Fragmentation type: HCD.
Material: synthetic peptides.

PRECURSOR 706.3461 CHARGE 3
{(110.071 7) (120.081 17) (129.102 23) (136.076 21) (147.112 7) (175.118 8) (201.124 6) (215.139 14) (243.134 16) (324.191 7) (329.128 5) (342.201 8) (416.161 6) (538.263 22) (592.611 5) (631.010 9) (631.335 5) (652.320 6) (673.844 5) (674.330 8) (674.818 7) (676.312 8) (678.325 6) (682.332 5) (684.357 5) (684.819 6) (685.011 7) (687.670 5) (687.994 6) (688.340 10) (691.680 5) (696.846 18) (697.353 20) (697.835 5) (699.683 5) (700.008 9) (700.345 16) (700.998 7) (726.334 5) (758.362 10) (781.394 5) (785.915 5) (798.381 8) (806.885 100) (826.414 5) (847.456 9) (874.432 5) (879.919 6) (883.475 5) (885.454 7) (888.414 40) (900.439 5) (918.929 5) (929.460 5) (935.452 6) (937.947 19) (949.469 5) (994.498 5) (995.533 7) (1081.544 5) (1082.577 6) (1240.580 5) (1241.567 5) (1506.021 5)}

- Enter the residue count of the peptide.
  19 residues.

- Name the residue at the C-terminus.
  Lysine, symbol K.

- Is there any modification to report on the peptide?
  Yes - carbamidomethylation on C16.

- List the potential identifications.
  EIVYPFQGDSTVTKSC[+57.0215]ASK (99%)

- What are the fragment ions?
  [(147.112, "y1"), (781.394, "y7"), (1240.580, "y12"), (684.819, "y13 2+"), (758.362, "y14 2+"), (806.885, "y15 2+"), (888.414, "y16 2+"), (592.611, "y16 3+"), (937.947, "y17 2+"), (994.498, "y18 2+"), (243.134, "b2"), (342.201, "b3"), (129.102, "y1-H2O"), (676.312, "y13-NH3 2+"), (324.191, "b3-H2O"), (215.139, "a2"), (700.345, "precursor-H2O 3+"), (201.124, "int. TV"), (120.081, "Imm-F"), (136.076, "Imm-Y")]